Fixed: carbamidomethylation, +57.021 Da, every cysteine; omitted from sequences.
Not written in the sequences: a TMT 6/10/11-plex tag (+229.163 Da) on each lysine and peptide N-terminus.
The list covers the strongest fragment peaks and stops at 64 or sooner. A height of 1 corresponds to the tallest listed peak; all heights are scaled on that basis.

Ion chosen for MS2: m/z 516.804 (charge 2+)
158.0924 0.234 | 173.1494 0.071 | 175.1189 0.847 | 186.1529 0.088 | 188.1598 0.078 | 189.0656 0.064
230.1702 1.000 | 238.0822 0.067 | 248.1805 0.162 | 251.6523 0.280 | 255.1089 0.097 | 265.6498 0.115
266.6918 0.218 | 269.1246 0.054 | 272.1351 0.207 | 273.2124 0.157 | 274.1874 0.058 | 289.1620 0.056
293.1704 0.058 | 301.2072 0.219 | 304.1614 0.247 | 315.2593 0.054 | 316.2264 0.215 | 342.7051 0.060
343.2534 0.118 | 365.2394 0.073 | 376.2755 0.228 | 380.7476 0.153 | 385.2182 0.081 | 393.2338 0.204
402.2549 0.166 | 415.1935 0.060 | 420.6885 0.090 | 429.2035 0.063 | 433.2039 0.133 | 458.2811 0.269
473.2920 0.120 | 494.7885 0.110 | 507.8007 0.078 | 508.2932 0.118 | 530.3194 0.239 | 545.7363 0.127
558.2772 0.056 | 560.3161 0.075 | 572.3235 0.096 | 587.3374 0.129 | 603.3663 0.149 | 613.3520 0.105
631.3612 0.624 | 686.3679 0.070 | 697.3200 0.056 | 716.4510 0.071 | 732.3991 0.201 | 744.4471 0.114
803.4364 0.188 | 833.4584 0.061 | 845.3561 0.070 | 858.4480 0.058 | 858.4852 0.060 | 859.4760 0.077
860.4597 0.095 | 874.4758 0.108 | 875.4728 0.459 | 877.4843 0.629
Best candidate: ATAGTLNR
Reliability: almost certain
Formula: C40[13C]4H78N13[15N]O14; Bond coverage: 6 of 7; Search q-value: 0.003; Observed mass: 1031.593 Da; Termini: one end was not made by the enzyme
Fragment ions:
158.0924 0.234 "y(1)-NH3" | 173.1494 0.071 "n/a" | 175.1189 0.847 "y(1)" | 186.1529 0.088 "n/a" | 188.1598 0.078 "n/a" | 189.0656 0.064 "n/a"
230.1702 1.000 "cleaved tag" | 238.0822 0.067 "n/a" | 248.1805 0.162 "n/a" | 251.6523 0.280 "n/a" | 255.1089 0.097 "n/a" | 265.6498 0.115 "n/a"
266.6918 0.218 "n/a" | 269.1246 0.054 "n/a" | 272.1351 0.207 "y(2)-NH3" | 273.2124 0.157 "a(1)" | 274.1874 0.058 "n/a" | 289.1620 0.056 "y(2)"
293.1704 0.058 "n/a" | 301.2072 0.219 "b(1)" | 304.1614 0.247 "n/a" | 315.2593 0.054 "n/a" | 316.2264 0.215 "n/a" | 342.7051 0.060 "n/a"
343.2534 0.118 "n/a" | 365.2394 0.073 "n/a" | 376.2755 0.228 "n/a" | 380.7476 0.153 "n/a" | 385.2182 0.081 "y(3)-NH3" | 393.2338 0.204 "n/a"
402.2549 0.166 "b(2)" | 415.1935 0.060 "n/a" | 420.6885 0.090 "n/a" | 429.2035 0.063 "n/a" | 433.2039 0.133 "n/a" | 458.2811 0.269 "n/a"
473.2920 0.120 "b(3)" | 494.7885 0.110 "n/a" | 507.8007 0.078 "precursor-H2O(2+)" | 508.2932 0.118 "precursor-NH3(2+)" | 530.3194 0.239 "n/a" | 545.7363 0.127 "n/a"
558.2772 0.056 "n/a" | 560.3161 0.075 "y(5)" | 572.3235 0.096 "n/a" | 587.3374 0.129 "n/a" | 603.3663 0.149 "a(5)" | 613.3520 0.105 "b(5)-H2O"
631.3612 0.624 "b(5)" | 686.3679 0.070 "n/a" | 697.3200 0.056 "n/a" | 716.4510 0.071 "a(6)" | 732.3991 0.201 "y(7)" | 744.4471 0.114 "b(6)"
803.4364 0.188 "n/a" | 833.4584 0.061 "n/a" | 845.3561 0.070 "n/a" | 858.4480 0.058 "n/a" | 858.4852 0.060 "b(7)" | 859.4760 0.077 "n/a"
860.4597 0.095 "n/a" | 874.4758 0.108 "n/a" | 875.4728 0.459 "n/a" | 877.4843 0.629 "n/a"

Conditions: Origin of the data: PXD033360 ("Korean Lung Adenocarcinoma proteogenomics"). The biological material was derived from Homo sapiens. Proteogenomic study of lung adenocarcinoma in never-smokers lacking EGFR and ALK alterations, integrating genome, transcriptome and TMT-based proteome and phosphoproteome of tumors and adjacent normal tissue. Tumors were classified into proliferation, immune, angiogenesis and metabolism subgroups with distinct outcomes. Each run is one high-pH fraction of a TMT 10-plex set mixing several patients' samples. Sample details: material: lung tissue; clinical group: never-smoker lung adenocarcinoma without EGFR or ALK alteration; extract: tryptic peptides, high-pH reversed-phase fraction, global proteome; fraction: 10. Protein digestion was performed with trypsin. The measurements used Q Exactive as the mass spectrometer and HCD for fragmentation.